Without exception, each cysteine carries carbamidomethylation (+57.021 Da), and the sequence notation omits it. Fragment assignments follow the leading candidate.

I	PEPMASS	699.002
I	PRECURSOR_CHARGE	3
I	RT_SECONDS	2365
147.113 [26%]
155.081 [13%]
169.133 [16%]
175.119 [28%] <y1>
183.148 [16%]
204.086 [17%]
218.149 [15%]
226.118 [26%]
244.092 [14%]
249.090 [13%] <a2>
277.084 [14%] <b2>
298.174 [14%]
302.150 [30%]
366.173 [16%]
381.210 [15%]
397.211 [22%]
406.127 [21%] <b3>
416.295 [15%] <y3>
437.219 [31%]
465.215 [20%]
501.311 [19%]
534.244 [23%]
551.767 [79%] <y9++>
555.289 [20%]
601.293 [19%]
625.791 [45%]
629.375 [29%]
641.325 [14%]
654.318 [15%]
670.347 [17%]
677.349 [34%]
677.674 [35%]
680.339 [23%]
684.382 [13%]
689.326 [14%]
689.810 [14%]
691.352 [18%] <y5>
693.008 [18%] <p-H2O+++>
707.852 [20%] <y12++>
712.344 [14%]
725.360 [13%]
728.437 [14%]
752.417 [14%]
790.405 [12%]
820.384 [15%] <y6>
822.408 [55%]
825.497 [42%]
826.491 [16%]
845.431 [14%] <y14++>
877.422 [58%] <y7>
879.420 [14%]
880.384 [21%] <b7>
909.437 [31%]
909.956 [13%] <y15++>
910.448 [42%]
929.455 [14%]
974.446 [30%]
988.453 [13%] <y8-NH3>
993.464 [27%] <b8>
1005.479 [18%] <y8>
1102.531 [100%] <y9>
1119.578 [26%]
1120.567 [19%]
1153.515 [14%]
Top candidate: M(ox)EEFKAQLPQGECDKLR
Match probability: 0.99
Modifications: oxidation on M1
Theoretical neutral mass: 2093.9874 Da
Intensity explained: 34%
Protein: Heat shock 70 kDa protein cognate 5 (A0A7M7LL53)
Protein positions: 601-617
Species: Nasonia vitripennis
Residues whose order the peaks leave open: M1-E2, F4-K5, A6-Q7, C13-D14, K15-L16
Probably co-isolated: NVRDSM(ox)GPTPLSPATYTNR, 3+, precursor 698.34. Ions: y5 654.32, y7 822.41, y8 909.44, y10 1119.58

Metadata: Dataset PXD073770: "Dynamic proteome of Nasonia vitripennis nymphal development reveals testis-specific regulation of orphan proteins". Material from Nasonia vitripennis was analysed. Digest: trypsin. The experiment used Q Exactive HF as its mass spectrometer.